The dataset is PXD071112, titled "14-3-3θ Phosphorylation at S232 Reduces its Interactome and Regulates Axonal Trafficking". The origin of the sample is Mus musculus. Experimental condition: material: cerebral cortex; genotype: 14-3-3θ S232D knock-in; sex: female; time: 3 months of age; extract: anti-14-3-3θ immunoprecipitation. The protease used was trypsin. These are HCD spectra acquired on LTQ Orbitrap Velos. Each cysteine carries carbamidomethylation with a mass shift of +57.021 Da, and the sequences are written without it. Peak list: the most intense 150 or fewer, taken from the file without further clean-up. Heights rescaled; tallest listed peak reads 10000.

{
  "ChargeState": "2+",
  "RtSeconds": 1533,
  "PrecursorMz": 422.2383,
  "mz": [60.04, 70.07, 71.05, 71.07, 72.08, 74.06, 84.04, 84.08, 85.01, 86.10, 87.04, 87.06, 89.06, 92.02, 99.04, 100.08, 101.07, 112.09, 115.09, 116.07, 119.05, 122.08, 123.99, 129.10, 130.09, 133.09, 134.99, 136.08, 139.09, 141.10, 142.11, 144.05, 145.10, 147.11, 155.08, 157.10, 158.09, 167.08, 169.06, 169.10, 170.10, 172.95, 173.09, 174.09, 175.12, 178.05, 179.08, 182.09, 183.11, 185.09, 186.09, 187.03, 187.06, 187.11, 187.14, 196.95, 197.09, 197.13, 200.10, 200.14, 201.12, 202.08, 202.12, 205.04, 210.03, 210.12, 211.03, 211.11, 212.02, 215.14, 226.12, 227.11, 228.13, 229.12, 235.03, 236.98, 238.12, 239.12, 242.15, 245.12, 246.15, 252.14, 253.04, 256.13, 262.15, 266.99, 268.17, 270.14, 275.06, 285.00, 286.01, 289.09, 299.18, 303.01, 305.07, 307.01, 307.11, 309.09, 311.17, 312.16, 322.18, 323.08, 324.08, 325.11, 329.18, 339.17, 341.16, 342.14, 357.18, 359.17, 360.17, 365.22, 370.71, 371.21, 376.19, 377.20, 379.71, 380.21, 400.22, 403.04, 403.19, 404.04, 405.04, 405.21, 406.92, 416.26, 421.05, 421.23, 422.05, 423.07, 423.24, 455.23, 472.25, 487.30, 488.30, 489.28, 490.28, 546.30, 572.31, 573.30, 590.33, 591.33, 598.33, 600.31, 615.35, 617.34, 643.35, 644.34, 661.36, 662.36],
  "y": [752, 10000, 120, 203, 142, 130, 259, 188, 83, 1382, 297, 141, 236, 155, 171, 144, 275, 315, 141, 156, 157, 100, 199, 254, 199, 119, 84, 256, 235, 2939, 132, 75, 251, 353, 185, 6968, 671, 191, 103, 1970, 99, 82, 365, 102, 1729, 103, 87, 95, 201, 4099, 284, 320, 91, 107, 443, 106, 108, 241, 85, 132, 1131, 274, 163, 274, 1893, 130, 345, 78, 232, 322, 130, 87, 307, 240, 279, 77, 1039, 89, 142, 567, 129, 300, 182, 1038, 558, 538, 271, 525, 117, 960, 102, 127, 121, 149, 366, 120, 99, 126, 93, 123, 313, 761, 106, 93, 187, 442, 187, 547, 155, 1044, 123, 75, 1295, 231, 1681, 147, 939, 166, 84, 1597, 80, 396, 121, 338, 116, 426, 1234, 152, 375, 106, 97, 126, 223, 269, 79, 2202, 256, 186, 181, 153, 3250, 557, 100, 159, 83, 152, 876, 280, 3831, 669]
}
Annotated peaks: none made
Possible sequences: unidentified